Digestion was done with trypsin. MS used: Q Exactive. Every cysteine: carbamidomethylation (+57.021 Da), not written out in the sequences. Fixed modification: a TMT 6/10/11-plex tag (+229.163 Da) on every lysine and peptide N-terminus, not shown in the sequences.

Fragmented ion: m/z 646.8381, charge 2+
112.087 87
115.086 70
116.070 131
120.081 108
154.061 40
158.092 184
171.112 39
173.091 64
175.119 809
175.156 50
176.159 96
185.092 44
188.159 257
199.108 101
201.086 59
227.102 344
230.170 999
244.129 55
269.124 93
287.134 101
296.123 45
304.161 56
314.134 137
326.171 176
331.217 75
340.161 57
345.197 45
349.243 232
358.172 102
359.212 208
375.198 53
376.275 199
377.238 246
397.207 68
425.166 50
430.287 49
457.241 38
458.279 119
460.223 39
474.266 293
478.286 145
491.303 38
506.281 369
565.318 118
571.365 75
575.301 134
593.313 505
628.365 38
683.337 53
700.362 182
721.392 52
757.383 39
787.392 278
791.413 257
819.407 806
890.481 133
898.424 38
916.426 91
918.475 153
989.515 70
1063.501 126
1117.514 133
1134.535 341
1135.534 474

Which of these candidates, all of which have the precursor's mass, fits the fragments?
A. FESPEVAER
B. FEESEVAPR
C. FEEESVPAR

A: FESPEVAER. b and y ions that find a matching peak: 12 for A, 5 for B and 5 for C.

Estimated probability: 0.99
Explained peaks: y1 at 175.119 | y2 at 304.161 | y3 at 375.198 | y4 at 474.266 | y6 at 700.362 | y7 at 787.392 | b1 at 377.238 | b2 at 506.281 | b3 at 593.313 | b5 at 819.407 | b6 at 918.475 | b7 at 989.515 | y1-NH3 at 158.092 | y2-NH3 at 287.134 | y3-NH3 at 358.172 | y4-NH3 at 457.241 | y6-NH3 at 683.337 | y8-H2O at 898.424 | b3-H2O at 575.301 | a1 at 349.243 | a2 at 478.286 | a3 at 565.318 | a5 at 791.413 | a6 at 890.481 | VA internal at 171.112 | AE-CO internal at 173.091 | SP internal at 185.092 | PE-CO internal at 199.108 | AE internal at 201.086 | PE internal at 227.102 | ESP-H2O internal at 296.123 | ESP internal at 314.134 | PEV internal at 326.171 | PEVA internal at 397.207 | imm. R-NH3 at 112.087 | imm. F at 120.081 | cleaved tag at 230.170